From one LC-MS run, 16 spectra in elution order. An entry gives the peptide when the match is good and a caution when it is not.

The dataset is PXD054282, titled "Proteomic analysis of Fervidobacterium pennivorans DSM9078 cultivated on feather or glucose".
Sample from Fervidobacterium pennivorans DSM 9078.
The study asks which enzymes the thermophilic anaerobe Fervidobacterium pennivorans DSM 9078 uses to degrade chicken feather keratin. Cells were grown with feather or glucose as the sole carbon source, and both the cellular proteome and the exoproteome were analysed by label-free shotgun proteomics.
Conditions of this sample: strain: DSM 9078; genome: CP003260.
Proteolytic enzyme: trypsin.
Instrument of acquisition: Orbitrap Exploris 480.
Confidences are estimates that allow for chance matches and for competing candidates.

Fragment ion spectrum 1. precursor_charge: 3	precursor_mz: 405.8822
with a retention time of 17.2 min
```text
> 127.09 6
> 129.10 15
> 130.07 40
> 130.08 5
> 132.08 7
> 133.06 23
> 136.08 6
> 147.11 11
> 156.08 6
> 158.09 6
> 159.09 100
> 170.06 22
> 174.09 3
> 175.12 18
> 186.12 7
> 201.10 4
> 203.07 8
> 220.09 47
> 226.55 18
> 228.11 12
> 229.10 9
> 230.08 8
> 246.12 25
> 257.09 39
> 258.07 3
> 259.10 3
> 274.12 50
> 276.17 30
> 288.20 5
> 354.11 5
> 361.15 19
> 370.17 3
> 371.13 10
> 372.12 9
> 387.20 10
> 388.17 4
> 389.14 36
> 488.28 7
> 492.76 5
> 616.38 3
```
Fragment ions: y1 = 175.12, y2 = 288.20, y4 = 488.28, y5 = 616.38, y1-NH3 = 158.09, y8-H2O 2+ = 492.76, a2 = 186.12
Peptide call: NVEEQKAELR - 65%

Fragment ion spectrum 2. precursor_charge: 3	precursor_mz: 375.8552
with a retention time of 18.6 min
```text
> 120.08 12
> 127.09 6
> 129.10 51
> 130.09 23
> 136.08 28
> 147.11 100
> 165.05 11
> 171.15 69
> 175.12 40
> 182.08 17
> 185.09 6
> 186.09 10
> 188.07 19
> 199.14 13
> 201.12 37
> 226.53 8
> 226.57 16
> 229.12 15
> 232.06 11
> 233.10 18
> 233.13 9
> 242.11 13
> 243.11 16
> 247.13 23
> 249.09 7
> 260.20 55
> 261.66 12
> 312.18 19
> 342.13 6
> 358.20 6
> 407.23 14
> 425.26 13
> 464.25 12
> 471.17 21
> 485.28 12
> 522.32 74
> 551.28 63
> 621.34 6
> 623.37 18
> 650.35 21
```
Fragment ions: y1 = 175.12, y2 = 312.18, y3 = 425.26, y4 = 522.32, y4 2+ = 261.66, y5 = 623.37, a2 = 233.10, internal GGQ = 243.11
Peptide call: MEGGQTPLHR - 98%
PTMs: none; Precursor mass error: +3.6 ppm; Species: Fervidobacterium pennivorans

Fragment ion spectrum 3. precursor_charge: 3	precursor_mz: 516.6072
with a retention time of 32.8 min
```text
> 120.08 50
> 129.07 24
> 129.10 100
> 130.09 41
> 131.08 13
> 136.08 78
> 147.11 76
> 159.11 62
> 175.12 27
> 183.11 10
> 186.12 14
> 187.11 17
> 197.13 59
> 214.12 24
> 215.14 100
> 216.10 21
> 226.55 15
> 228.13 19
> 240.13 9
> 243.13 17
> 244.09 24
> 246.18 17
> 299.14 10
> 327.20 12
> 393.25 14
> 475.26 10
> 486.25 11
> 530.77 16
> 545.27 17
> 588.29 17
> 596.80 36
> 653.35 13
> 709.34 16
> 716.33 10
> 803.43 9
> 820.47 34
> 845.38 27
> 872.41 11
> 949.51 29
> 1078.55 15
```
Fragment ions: y1 = 147.11, y2 = 246.18, y3 = 393.25, y3 2+ = 197.13, y7 = 820.47, y8 = 949.51, y8 2+ = 475.26, y9 = 1078.55, y10 2+ = 596.80, y11 2+ = 653.35, b2 = 243.13, y1-H2O = 129.10, y1-NH3 = 130.09, y9-H2O 2+ = 530.77, y10-NH3 2+ = 588.29, a2 = 215.14, internal NE-CO = 216.10, internal IN = 228.13, internal NE = 244.09, Imm-F = 120.08
Peptide call: EIINEEGNQKFVK - 99%
PTMs: none; Precursor mass error: +0.4 ppm; Species: Fervidobacterium pennivorans

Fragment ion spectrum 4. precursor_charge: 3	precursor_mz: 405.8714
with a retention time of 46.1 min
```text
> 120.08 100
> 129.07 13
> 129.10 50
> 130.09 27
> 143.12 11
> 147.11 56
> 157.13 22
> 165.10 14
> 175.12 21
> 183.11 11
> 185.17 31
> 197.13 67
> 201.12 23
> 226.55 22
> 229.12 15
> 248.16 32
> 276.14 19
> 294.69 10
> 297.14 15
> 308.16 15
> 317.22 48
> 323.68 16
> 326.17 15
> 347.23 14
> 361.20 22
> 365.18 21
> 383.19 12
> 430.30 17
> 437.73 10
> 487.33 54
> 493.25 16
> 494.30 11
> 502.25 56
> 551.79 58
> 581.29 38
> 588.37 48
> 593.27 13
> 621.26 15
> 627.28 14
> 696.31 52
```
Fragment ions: y1 = 147.11, y2 = 248.16, y3 = 347.23, y4 = 494.30, b5 = 621.26, y1-H2O = 129.10, y1-NH3 = 130.09, a5 = 593.27, Imm-F = 120.08
Peptide call: DDRSFTFVTK - 99%
PTMs: none; Precursor mass error: -0.6 ppm; Species: Fervidobacterium pennivorans

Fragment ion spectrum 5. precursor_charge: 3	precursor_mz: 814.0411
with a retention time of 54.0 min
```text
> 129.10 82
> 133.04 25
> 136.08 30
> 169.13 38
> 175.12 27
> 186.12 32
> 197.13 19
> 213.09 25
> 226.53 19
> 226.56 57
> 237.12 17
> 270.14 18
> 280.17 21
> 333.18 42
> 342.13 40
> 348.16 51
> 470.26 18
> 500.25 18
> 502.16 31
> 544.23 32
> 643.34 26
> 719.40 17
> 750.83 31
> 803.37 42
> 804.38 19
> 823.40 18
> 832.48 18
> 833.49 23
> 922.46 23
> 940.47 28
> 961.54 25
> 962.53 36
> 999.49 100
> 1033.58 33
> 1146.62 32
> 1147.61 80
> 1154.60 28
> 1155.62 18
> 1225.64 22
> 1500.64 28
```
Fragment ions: y3 = 333.18, y7 = 643.34, y8 = 803.37, y10 = 999.49, y10 2+ = 500.25, y14 = 1500.64, y14 2+ = 750.83, b5 = 544.23, b9 = 940.47, b8-H2O = 823.40, b9-H2O = 922.46, internal PDE = 342.13, internal PDEC[Carbamidomethyl] = 502.16, Imm-C(cam) = 133.04
Peptide call: TGQEQPVTVPDEC[Carbamidomethyl]PVC[Carbamidomethyl]GGPVGKE - 90%
PTMs: carbamidomethylation on C13 and carbamidomethylation on C16; Precursor mass error: -1.3 ppm; Species: Fervidobacterium pennivorans

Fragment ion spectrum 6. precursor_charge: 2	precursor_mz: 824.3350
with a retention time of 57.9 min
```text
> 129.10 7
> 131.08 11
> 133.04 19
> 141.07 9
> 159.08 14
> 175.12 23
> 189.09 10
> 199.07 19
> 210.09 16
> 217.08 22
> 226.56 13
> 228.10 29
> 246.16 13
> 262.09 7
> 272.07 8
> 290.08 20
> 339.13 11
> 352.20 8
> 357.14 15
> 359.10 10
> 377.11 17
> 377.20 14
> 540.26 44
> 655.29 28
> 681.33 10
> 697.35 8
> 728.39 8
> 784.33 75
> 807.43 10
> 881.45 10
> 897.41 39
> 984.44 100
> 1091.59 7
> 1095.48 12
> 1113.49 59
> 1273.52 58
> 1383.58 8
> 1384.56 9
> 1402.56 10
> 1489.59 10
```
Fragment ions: y1 = 175.12, y2 = 246.16, y3 = 377.20, y4 = 540.26, y5 = 655.29, y6 = 784.33, y7 = 897.41, y8 = 984.44, y9 = 1113.49, y10 = 1273.52, y11 = 1402.56, y12 = 1489.59, b2 = 159.08, y9-H2O = 1095.48, y11-H2O = 1384.56, b2-H2O = 141.07, b3-H2O = 228.10, b4-H2O = 357.14, a2 = 131.08, internal TS = 189.09, internal SE-H2O = 199.07, internal SE = 217.08, internal EC[Carbamidomethyl]-CO = 262.09, internal EC[Carbamidomethyl]-H2O = 272.07, internal EC[Carbamidomethyl] = 290.08, internal SEC[Carbamidomethyl]-H2O = 359.10, internal SEC[Carbamidomethyl] = 377.11, Imm-C(cam) = 133.04
Peptide call: GTSEC[Carbamidomethyl]ESIEDYMAR - 99%
PTMs: carbamidomethylation on C5; Precursor mass error: +0.1 ppm; Species: Fervidobacterium pennivorans

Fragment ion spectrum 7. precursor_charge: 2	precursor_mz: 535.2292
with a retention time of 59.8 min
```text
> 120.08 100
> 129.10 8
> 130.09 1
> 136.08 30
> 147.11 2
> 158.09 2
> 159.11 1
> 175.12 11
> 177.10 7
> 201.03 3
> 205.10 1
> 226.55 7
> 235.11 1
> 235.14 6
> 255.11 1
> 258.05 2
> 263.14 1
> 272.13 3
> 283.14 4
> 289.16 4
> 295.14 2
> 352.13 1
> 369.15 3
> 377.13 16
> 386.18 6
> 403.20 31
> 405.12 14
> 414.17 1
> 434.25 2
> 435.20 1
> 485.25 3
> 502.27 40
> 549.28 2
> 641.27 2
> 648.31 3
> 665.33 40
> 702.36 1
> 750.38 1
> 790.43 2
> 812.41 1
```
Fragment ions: y1 = 175.12, y2 = 289.16, y3 = 403.20, y4 = 502.27, y5 = 665.33, y6 = 812.41, b2 = 201.03, b3 = 258.05, b4 = 405.12, y1-NH3 = 158.09, y2-NH3 = 272.13, y3-NH3 = 386.18, y4-NH3 = 485.25, y5-NH3 = 648.31, a4 = 377.13, internal GF-CO = 177.10, internal GF = 205.10, internal YV-CO = 235.14, internal YV = 263.14, Imm-F = 120.08, Imm-Y = 136.08
Peptide call: C[Pyro-carbamidomethyl]GGFYVNNR - 75%

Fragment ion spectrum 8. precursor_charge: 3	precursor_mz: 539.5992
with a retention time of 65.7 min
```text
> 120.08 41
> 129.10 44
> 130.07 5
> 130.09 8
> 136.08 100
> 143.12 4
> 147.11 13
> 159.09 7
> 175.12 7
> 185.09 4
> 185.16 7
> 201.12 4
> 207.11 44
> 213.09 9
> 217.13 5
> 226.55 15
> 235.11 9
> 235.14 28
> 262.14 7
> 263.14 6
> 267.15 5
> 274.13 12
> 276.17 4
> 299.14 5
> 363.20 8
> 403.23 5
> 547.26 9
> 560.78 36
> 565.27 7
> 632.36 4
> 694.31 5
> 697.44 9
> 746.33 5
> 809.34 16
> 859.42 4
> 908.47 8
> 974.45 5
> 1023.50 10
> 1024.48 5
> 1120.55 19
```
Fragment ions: y1 = 147.11, y2 = 262.14, y5 = 632.36, y7 = 908.47, y8 = 1023.50, y9 = 1120.55, y9 2+ = 560.78, b2 = 235.11, y1-H2O = 129.10, y1-NH3 = 130.09, a2 = 207.11, internal PD-CO = 185.09, internal PD = 213.09, internal YV-CO = 235.14, internal YV = 263.14, internal PDFEKE = 746.33, Imm-F = 120.08, Imm-Y = 136.08
Peptide call: AYYVPDFEKEIDK - 99%
PTMs: none; Precursor mass error: -0.8 ppm; Species: Fervidobacterium pennivorans

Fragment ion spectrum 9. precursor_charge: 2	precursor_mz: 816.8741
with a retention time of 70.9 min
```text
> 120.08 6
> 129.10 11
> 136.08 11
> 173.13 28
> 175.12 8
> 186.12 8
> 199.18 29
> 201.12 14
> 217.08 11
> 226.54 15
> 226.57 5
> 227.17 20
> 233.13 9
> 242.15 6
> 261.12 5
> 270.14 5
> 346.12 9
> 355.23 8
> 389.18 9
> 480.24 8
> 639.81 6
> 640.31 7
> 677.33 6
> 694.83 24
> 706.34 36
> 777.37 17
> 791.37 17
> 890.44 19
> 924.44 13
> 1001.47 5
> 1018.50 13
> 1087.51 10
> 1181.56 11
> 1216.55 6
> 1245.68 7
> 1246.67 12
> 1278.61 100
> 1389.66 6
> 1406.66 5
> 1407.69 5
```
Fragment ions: y4 = 480.24, y6 = 706.34, y7 = 777.37, y8 = 924.44, y9 = 1087.51, y10 = 1216.55, b2 = 201.12, y1-H2O = 129.10, b3-H2O = 270.14, a2 = 173.13, internal SEE = 346.12, Imm-F = 120.08, Imm-Y = 136.08
Peptide call: SLSEEYFAPEGFEK - 99%
PTMs: none; Precursor mass error: -1.1 ppm; Species: Fervidobacterium pennivorans

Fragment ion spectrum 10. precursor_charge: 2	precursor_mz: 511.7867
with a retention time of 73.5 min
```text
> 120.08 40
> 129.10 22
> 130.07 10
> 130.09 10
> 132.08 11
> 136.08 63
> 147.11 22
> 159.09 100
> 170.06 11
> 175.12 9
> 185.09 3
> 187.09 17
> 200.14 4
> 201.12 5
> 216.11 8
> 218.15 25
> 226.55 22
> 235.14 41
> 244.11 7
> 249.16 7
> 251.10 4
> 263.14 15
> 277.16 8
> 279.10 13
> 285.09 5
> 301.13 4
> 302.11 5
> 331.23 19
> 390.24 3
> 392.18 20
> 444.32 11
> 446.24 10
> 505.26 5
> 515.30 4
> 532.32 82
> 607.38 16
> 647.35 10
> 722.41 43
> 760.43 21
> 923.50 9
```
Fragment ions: y1 = 175.12, y4 = 532.32, y5 = 647.35, y6 = 760.43, y7 = 923.50, b2 = 263.14, y4-NH3 = 515.30, a2 = 235.14, internal YID = 392.18, Imm-F = 120.08, Imm-Y = 136.08
Peptide call: VYIDPFIR - 99%
PTMs: none; Precursor mass error: -0.8 ppm; Species: Fervidobacterium pennivorans

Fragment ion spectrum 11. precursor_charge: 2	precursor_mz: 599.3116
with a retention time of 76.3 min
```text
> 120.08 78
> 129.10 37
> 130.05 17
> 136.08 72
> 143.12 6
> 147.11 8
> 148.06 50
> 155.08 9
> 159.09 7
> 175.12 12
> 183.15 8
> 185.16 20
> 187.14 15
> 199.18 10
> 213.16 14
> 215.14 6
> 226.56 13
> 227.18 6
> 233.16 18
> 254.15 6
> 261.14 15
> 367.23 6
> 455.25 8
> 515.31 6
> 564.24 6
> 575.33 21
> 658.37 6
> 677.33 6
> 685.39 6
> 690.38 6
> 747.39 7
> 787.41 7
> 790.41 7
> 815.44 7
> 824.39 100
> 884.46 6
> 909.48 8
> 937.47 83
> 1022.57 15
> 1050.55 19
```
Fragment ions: y1 = 148.06, y2 = 261.14, b6 = 824.39, b7 = 937.47, b8 = 1050.55, y1-H2O = 130.05, y6-H2O = 790.41, a2 = 233.16, a7 = 909.48, a8 = 1022.57, internal LL-CO = 199.18, internal LL = 227.18, internal ERYD = 564.24, Imm-F = 120.08, Imm-Y = 136.08
Peptide call: FLERYDLLE - 30%

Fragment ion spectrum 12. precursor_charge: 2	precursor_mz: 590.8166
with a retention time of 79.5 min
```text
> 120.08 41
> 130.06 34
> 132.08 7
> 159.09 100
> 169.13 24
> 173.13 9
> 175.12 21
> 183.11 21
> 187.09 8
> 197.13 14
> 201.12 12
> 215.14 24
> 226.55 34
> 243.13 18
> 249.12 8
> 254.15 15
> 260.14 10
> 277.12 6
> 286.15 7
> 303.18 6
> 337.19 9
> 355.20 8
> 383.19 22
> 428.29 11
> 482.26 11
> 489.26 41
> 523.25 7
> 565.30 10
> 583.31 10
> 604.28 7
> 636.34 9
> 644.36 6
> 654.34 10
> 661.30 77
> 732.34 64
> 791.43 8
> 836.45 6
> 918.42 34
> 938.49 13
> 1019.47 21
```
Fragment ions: y4 = 428.29, y6 = 644.36, y7 = 791.43, y8 = 938.49, b2 = 243.13, a2 = 215.14, Imm-F = 120.08
Peptide call: LEFFDTPALK - 75%

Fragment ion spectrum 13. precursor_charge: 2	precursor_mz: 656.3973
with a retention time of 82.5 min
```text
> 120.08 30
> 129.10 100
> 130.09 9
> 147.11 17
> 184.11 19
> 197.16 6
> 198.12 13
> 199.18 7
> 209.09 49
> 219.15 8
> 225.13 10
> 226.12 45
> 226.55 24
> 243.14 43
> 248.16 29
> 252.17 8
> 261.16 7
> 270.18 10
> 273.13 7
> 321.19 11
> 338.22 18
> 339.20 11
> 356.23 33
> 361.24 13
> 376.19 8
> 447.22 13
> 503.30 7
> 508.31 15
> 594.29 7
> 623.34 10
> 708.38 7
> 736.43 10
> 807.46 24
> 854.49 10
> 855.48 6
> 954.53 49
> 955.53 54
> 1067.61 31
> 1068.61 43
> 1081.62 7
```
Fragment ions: b8 = 854.49, b10 = 1081.62, y10-H2O = 1067.61, y10-NH3 = 1068.61, a2 = 199.18
Peptide call: LLKEVGVDINVL - 45%

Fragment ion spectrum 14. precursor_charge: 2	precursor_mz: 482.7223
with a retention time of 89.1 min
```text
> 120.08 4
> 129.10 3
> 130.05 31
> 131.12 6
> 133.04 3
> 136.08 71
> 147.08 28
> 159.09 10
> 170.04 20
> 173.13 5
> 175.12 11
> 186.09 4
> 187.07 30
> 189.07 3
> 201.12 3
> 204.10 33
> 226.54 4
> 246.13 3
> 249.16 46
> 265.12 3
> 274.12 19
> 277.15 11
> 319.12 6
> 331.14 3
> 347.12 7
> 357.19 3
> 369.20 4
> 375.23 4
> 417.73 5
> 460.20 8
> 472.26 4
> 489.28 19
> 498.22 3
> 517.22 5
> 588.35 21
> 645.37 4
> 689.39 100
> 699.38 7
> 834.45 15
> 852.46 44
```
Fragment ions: y1 = 147.08, y2 = 204.10, b2 = 274.12, b3 = 460.20, y1-NH3 = 130.05, y2-H2O = 186.09, y2-NH3 = 187.07, a2 = 246.13, internal WLG = 357.19, internal C[Carbamidomethyl]WLG = 517.22, Imm-C(cam) = 133.04, Imm-W = 159.09
Peptide call: IC[Carbamidomethyl]WLGMGQ - 95%
PTMs: carbamidomethylation on C2; Precursor mass error: -0.6 ppm; Species: Fervidobacterium pennivorans

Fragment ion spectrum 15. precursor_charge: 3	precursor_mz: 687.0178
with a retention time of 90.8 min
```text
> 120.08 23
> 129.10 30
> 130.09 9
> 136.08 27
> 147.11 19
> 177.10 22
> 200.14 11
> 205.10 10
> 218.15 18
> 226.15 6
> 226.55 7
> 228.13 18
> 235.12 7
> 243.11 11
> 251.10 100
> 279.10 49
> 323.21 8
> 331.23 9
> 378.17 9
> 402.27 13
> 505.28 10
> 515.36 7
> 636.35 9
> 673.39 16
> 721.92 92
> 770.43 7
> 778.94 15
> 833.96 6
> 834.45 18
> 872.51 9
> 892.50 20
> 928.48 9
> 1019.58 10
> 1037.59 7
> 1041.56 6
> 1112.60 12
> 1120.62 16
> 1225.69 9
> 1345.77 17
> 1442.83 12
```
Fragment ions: y1 = 147.11, y9 = 1037.59, y11 2+ = 636.35, b2 = 205.10, y1-H2O = 129.10, y1-NH3 = 130.09, y9-H2O = 1019.58, a2 = 177.10, Imm-F = 120.08, Imm-Y = 136.08
Peptide call: GFEELPDPHSIIYVVESK - 60%

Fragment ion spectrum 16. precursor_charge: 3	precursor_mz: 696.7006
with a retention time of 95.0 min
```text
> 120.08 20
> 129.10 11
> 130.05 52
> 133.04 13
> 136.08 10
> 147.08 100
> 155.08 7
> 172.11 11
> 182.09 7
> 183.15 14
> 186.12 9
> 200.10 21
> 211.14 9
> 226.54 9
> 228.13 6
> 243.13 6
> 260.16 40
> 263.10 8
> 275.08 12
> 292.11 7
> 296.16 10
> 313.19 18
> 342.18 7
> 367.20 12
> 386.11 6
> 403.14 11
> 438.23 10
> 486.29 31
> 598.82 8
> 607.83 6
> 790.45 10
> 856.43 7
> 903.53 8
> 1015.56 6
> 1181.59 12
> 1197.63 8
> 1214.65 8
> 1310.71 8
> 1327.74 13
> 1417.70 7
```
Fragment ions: y1 = 147.08, y2 = 260.16, b2 = 200.10, b3 = 313.19, b11 = 1214.65, b11 2+ = 607.83, b12 = 1327.74, y1-NH3 = 130.05, y2-NH3 = 243.13, b2-H2O = 182.09, b3-NH3 = 296.16, b4-NH3 = 367.20, b5-NH3 = 438.23, b11-NH3 = 1197.63, b11-H2O 2+ = 598.82, b12-NH3 = 1310.71, b15-H2O 2+ = 856.43, a2 = 172.11, internal QV = 228.13, internal DF = 263.10, internal C[Carbamidomethyl]N = 275.08, internal NQV = 342.18, internal C[Carbamidomethyl]NQ = 403.14, Imm-F = 120.08, Imm-C(cam) = 133.04
Peptide call: QAIAALIDRDFIC[Carbamidomethyl]NQVLQ - 45% / QALAALIDRDFIC[Carbamidomethyl]NQVLQ - 45%
Mass alone cannot separate the I and L versions.